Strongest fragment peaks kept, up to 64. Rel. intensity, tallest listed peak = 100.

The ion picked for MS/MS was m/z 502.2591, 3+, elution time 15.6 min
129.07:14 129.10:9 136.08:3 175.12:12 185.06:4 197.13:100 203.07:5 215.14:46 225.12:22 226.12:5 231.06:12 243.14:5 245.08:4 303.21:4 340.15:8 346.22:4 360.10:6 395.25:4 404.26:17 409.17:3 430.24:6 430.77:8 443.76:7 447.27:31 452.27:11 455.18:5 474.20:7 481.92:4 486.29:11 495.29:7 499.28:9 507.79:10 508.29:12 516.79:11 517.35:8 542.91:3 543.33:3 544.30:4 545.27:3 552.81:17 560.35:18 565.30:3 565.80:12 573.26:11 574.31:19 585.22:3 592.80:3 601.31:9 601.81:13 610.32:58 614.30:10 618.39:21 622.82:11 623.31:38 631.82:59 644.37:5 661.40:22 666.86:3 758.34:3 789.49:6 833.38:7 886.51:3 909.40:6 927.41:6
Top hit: EIDDENKTLTK(carb)R (fairly confident, 90%)
Chemical formula: C61H105N19O25
Calculated monoisotopic mass: 1503.7529 Da
Precursor error: +1.7 ppm
Explained peaks:
129.07 14 unassigned
129.10 9 unassigned
136.08 3 unassigned
175.12 12 y1
185.06 4 unassigned
197.13 100 unassigned
203.07 5 internal DD-28
215.14 46 a2
225.12 22 b2-18
226.12 5 unassigned
231.06 12 internal DD
243.14 5 unassigned
245.08 4 internal DE
303.21 4 unassigned
340.15 8 b3-18
346.22 4 y2
360.10 6 internal DDE
395.25 4 y6(2+)
404.26 17 unassigned
409.17 3 unassigned
430.24 6 y3-17
430.77 8 unassigned
443.76 7 y7-17(2+)
447.27 31 y3
452.27 11 y7(2+)
455.18 5 b4-18
474.20 7 unassigned
481.92 4 unassigned
486.29 11 unassigned
495.29 7 unassigned
499.28 9 unassigned
507.79 10 y8-18(2+)
508.29 12 y8-17(2+)
516.79 11 y8(2+)
517.35 8 unassigned
542.91 3 unassigned
543.33 3 y4-17
544.30 4 unassigned
545.27 3 unassigned
552.81 17 unassigned
560.35 18 y4
565.30 3 y9-18(2+)
565.80 12 y9-17(2+)
573.26 11 unassigned
574.31 19 y9(2+)
585.22 3 unassigned
592.80 3 unassigned
601.31 9 unassigned
601.81 13 unassigned
610.32 58 unassigned
614.30 10 unassigned
618.39 21 unassigned
622.82 11 y10-18(2+)
623.31 38 y10-17(2+)
631.82 59 y10(2+)
644.37 5 y5-17
661.40 22 y5
666.86 3 unassigned
758.34 3 unassigned
789.49 6 y6
833.38 7 unassigned
886.51 3 y7-17
909.40 6 unassigned
927.41 6 b8-18

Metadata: The biological source of the sample is Arabidopsis thaliana. Sample details: material: whole seedlings; time: 11 days old. Protease: trypsin. Mass spectrometer Orbitrap Fusion Lumos, fragmentation HCD.